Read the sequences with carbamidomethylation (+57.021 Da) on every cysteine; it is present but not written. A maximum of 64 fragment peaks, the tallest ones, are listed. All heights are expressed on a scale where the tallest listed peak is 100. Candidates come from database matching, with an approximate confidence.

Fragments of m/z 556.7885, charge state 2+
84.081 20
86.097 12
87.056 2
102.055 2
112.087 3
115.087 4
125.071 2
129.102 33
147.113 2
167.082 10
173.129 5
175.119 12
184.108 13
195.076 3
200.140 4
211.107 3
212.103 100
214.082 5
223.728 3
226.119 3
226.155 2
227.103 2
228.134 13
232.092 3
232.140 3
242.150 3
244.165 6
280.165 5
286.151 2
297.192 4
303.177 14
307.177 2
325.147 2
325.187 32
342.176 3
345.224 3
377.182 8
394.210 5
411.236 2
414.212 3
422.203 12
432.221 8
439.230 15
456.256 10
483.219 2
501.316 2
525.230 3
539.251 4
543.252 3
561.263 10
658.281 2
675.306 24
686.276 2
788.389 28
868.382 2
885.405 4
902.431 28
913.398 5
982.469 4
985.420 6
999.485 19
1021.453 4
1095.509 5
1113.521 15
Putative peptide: LPNLNEEQR (confidence 99%)
Molecular formula: C46H77N15O17
Calculated mass: 1111.5622 Da
Precursor mass error: +0.2 ppm
Explained intensity: 40%
Protein match: Immunoglobulin G-binding protein A (spa, P38507)
Location: 230-238
Organism: Staphylococcus aureus
Observed mass: 1111.562 Da
Specificity: one end was not made by the enzyme
Order not shown by the fragments: none
Ion assignments:
84.081 20 ?
86.097 12 imm(L/I)
87.056 2 imm(N)
102.055 2 imm(E)
112.087 3 imm(R-NH3)
115.087 4 ?
125.071 2 ?
129.102 33 ?
147.113 2 ?
167.082 10 ?
173.129 5 ?
175.119 12 y1
184.108 13 ?
195.076 3 ?
200.140 4 ?
211.107 3 ?
212.103 100 ?
214.082 5 ?
223.728 3 ?
226.119 3 ?
226.155 2 ?
227.103 2 ?
228.134 13 ?
232.092 3 ?
232.140 3 ?
242.150 3 ?
244.165 6 ?
280.165 5 ?
286.151 2 y2-NH3
297.192 4 a3
303.177 14 y2
307.177 2 b3-H2O
325.147 2 ?
325.187 32 b3
342.176 3 int. NLN
345.224 3 ?
377.182 8 ?
394.210 5 ?
411.236 2 ?
414.212 3 y3-H2O
422.203 12 ?
432.221 8 y3
439.230 15 int. PNLN
456.256 10 ?
483.219 2 ?
501.316 2 ?
525.230 3 ?
539.251 4 ?
543.252 3 y4-H2O
561.263 10 y4
658.281 2 y5-NH3
675.306 24 y5
686.276 2 ?
788.389 28 y6
868.382 2 ?
885.405 4 y7-NH3
902.431 28 y7
913.398 5 ?
982.469 4 ?
985.420 6 ?
999.485 19 y8
1021.453 4 ?
1095.509 5 ?
1113.521 15 ?

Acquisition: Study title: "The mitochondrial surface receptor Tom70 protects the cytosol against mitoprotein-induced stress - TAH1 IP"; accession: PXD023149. The material is from Saccharomyces cerevisiae. Sample conditions: material: cell lysate; extract: GFP-Trap immunoprecipitate. Proteins were digested with trypsin. The mass spectrometer used for acquisition was Q Exactive HF. Multiply charged fragments may be listed at their singly charged m/z, since the data were charge-deconvoluted.